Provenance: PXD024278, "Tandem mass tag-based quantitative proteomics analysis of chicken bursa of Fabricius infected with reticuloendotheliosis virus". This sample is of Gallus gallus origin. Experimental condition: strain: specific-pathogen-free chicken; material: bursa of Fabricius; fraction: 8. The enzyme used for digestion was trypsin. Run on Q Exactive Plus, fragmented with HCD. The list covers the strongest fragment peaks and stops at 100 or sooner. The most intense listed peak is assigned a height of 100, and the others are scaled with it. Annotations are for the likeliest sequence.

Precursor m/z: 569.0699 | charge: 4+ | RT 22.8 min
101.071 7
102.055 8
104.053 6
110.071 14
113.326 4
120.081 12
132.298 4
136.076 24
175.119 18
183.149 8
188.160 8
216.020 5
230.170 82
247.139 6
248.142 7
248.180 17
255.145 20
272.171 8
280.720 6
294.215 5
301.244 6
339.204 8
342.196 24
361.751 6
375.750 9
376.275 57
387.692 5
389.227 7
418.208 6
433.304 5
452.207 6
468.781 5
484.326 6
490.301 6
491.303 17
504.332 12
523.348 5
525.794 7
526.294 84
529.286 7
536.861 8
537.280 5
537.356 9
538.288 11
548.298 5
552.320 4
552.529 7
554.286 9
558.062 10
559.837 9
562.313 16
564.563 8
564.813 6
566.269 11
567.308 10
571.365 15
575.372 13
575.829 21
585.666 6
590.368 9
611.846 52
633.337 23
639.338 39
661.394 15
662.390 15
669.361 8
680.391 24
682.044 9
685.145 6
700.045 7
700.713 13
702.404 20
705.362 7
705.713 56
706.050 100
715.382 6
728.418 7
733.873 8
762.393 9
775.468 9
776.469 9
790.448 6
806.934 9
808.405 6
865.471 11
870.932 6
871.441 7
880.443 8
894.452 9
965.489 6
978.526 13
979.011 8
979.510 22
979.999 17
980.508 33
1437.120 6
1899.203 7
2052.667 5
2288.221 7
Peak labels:
immonium E	102.055
immonium Y	136.076
cleaved tag	230.170
b1 2+	294.215
b2 2+	375.750
y1	376.275
b4 2+	468.781
y2	491.303
b5 2+	526.294
y8 2+	562.313
precursor-H2O 4+	564.563
precursor-NH3 4+	564.813
b6 2+	575.829
y3	590.368
y9 2+	611.846
y10 2+	669.361
y11 2+	733.873
y12 2+	762.393
b10 2+	806.934
Top candidate: [+229.1629]-K[+229.1629]YGEDVPLTEAVDK[+229.1629] with a sodium ion in place of a proton (+21.982 Da) (unlocalised), highly likely, 90%
Neutral mass: 2272.250 Da